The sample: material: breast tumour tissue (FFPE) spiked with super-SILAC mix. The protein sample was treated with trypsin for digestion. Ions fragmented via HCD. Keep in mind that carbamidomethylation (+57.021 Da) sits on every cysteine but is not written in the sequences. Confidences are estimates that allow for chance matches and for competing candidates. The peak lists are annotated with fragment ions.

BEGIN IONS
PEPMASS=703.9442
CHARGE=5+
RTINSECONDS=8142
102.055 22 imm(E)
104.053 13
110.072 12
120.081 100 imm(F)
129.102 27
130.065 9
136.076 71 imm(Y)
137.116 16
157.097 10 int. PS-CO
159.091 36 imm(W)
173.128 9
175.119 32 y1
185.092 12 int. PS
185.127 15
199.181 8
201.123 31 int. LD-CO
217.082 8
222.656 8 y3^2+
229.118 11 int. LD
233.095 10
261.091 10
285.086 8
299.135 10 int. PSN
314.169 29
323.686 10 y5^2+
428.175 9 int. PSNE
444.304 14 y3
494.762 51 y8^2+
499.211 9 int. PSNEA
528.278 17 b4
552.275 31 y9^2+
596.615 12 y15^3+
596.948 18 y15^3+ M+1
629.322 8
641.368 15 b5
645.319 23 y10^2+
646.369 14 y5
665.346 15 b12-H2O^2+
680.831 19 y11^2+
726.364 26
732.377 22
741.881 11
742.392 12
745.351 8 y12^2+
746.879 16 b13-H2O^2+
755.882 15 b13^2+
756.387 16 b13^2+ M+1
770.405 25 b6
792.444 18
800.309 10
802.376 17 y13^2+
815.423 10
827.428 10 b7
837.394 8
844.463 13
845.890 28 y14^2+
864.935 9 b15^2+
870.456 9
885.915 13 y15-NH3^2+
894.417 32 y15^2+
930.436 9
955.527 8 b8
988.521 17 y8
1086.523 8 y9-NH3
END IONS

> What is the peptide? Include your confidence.
* LREEIEGKGSFTYFAPSNEAWDNLDSDIRR - 0.99